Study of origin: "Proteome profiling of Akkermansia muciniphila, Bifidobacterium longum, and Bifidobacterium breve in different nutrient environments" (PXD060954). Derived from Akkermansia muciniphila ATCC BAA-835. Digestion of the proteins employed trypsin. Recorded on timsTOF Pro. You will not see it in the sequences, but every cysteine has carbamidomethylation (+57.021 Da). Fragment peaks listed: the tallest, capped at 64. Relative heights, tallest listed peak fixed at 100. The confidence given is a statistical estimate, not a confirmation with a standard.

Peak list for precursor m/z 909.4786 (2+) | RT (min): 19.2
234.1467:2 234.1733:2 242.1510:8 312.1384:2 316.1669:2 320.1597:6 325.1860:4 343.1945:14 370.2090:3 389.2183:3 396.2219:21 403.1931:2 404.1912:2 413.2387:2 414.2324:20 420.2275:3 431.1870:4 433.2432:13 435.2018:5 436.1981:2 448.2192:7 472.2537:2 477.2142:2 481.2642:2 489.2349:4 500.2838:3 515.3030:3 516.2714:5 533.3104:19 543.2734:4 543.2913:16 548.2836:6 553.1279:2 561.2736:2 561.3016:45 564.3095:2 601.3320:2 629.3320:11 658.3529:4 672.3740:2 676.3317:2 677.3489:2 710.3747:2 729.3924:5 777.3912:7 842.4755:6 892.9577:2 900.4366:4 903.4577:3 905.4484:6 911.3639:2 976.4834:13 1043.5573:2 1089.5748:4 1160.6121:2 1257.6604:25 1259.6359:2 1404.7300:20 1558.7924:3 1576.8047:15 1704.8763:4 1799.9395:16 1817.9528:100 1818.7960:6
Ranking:
1. LQTAFPALAQTQLCQK (high)
Modifications: only the fixed ones; Formula: C80H132N22O24S; Monoisotopic mass: 1816.9506 Da; Matched intensity: 78%; Backbone bonds with an ion: 12 of 15; Protein match: Leucine--tRNA ligase (leuS, B2UM29); Taxon: Akkermansia muciniphila; Measured neutral mass: 1816.943 Da; Order taken from the database: T11-Q12, C14-K16
Labelled peaks:
m/z 435.2018: y3
m/z 548.2836: y4
m/z 777.3912: y6
m/z 905.4484: y7
m/z 976.4834: y8
m/z 1089.5748: y9
m/z 1160.6121: y10
m/z 1257.6604: y11
m/z 629.3320: y11++
m/z 1404.7300: y12
m/z 1576.8047: y14
m/z 1704.8763: y15
m/z 242.1510: b2
m/z 343.1945: b3
m/z 414.2324: b4
m/z 561.3016: b5
m/z 658.3529: b6
m/z 729.3924: b7
m/z 842.4755: b8
m/z 1558.7924: y14-H2O
m/z 325.1860: b3-H2O
m/z 396.2219: b4-H2O
m/z 543.2913: b5-H2O
m/z 533.3104: a5
m/z 1817.9528: p
m/z 316.1669: internal-AFP
m/z 320.1597: internal-TAF
m/z 448.2192: internal-QTAF